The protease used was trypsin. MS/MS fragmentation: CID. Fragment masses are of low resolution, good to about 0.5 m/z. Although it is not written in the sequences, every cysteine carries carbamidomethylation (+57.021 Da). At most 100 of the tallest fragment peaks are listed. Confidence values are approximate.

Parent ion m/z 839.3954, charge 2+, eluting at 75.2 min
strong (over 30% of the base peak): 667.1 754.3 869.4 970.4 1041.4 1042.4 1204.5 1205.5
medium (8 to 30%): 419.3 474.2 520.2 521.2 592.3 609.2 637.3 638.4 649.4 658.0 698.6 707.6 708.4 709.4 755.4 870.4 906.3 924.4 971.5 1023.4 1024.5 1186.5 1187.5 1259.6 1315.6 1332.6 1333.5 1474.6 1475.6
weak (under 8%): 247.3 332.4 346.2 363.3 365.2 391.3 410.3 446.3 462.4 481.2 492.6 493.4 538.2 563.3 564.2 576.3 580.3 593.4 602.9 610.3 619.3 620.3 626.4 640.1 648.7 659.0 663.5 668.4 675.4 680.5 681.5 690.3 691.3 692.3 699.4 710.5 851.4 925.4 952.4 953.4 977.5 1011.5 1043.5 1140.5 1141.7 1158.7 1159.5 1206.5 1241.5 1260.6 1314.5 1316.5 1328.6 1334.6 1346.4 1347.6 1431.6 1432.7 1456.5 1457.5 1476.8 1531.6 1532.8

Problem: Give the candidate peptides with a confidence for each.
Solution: FVVQYATDSM[+15.9949]TSQGK (confidence 0.99)

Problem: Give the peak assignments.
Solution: 247.3 b2, 346.2 b3, 419.3 y4, 446.3 a4, 474.2 b4, 520.2 y5, 609.2 a5, 619.3 b5-H2O, 620.3 b5-NH3, 637.3 b5, 638.4 b5 iso1, 658.0 y12-H2O++, 667.1 y12++ or y6, 680.5 a6, 690.3 b6-H2O, 708.4 b6, 709.4 b6 iso1, 754.3 y7, 755.4 y7 iso1, 869.4 y8, 870.4 y8 iso1, 906.3 b8-H2O, 924.4 b8, 925.4 b8 iso1, 952.4 y9-H2O, 970.4 y9, 971.5 y9 iso1, 1011.5 b9, 1023.4 y10-H2O, 1024.5 y10-H2O iso1, 1041.4 y10, 1042.4 y10 iso1, 1140.5 b10-H2O, 1186.5 y11-H2O, 1204.5 y11, 1205.5 y11 iso1, 1241.5 b11-H2O, 1259.6 b11, 1260.6 b11 iso1, 1314.5 y12-H2O, 1315.6 y12-NH3, 1316.5 y12-NH3 iso1, 1328.6 b12-H2O, 1332.6 y12, 1333.5 y12 iso1, 1431.6 y13, 1432.7 y13 iso1, 1474.6 b13, 1475.6 b13 iso1, 1531.6 b14, 1532.8 b14 iso1

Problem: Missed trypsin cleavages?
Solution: No missed cleavages.

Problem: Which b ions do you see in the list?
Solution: b2, b3, b4, b5, b6, b8, b9, b11, b13 and b14.

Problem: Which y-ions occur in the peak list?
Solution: y4, y5, y7, y8, y9, y10, y11, y12 and y13.

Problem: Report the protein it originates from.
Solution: Maltoporin (lamB, Q8X5W7, Escherichia coli), residues 255 to 269.